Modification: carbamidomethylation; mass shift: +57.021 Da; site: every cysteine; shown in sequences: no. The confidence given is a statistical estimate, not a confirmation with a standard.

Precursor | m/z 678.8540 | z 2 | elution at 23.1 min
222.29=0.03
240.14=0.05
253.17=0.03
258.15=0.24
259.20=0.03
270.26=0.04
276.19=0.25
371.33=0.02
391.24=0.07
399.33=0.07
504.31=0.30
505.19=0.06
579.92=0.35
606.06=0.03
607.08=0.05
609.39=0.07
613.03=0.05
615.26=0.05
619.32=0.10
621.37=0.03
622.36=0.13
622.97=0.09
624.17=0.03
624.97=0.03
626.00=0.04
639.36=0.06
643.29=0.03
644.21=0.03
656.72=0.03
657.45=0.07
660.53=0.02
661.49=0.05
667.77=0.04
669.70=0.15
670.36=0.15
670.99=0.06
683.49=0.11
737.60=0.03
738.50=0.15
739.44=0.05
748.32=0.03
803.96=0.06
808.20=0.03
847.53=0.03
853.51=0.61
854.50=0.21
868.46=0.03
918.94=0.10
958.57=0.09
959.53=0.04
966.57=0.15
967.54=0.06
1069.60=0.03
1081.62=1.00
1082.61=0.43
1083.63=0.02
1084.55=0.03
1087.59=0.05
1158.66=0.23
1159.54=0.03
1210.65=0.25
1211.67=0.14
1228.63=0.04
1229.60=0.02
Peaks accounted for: 253.17 (b2-NH3); 258.15 (y2-H2O); 270.26 (b2); 276.19 (y2); 371.33 (a3); 391.24 (y3); 399.33 (b3); 504.31 (y4); 505.19 (y4 13C); 609.39 (b5); 619.32 (y5); 622.36 (y10^2); 669.70 (prec-H2O^2); 738.50 (b6); 739.44 (b6 13C); 748.32 (y6); 853.51 (b7); 854.50 (b7 13C); 958.57 (y8); 959.53 (y8 13C); 966.57 (b8); 967.54 (b8 13C); 1069.60 (y9-H2O); 1081.62 (b9); 1082.61 (b9 13C); 1087.59 (y9); 1210.65 (b10); 1211.67 (b10 13C)
Suggested sequence: LREPLEDIDEK
Estimated confidence: 0.99
Chemical formula: C58H97N15O22 | Theoretical neutral mass: 1355.6933 Da | Precursor error: +0.1 ppm | Explained intensity: 69% | Neutral mass: 1355.693 Da | Order taken from the database: P4-L5

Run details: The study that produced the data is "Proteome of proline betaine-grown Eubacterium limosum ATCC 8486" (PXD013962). Taxonomy: Eubacterium limosum. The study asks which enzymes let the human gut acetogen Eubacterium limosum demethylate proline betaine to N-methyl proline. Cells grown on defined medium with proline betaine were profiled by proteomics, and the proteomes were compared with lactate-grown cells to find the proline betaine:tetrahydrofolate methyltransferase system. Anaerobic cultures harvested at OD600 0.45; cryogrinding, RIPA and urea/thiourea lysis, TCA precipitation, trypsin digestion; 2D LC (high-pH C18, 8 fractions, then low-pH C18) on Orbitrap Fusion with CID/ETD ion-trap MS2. Conditions of this sample: strain: ATCC 8486; material: cells; medium: defined medium with 50 mM proline betaine; treatment: growth substrate proline betaine. The peptides result from digestion with trypsin. The instrument in this experiment was Orbitrap Fusion. Fragments were measured at unit resolution, so match them within 0.5 m/z.